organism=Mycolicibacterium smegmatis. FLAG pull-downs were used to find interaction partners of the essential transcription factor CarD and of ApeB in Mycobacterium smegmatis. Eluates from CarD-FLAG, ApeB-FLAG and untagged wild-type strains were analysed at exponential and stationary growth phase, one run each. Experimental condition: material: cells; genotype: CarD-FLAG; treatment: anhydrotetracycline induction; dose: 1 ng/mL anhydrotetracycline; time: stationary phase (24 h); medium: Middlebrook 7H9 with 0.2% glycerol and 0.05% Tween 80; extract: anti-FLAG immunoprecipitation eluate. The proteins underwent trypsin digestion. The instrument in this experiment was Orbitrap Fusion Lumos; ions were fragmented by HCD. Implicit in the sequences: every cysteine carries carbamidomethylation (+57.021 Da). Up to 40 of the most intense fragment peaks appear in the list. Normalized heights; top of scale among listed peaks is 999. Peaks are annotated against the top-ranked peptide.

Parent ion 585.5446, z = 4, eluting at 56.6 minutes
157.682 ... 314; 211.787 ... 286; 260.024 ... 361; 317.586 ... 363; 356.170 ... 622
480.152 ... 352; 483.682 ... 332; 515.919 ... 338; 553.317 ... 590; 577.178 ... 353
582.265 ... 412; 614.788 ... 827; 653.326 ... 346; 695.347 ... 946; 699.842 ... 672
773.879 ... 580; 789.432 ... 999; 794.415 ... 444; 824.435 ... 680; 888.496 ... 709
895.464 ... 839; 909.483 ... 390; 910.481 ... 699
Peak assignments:
356.170	b3
515.919	y15 3+
553.317	y5
582.265	b5
614.788	y12 2+
695.347	b6
699.842	y14 2+
794.415	b7
824.435	y8
895.464	y9
Candidate sequences:
  FHAPEIVFGIDSMAEAAHAAVR, 90%
Error: -1.5 ppm | Matched intensity: 51% | Cleavages seen: 9 of 21 | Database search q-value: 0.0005 | Neutral mass: 2338.149 Da | Order taken from the database: F1-A3, P4-E5, G9-I10, D11-M13, E15-A17, H18-R22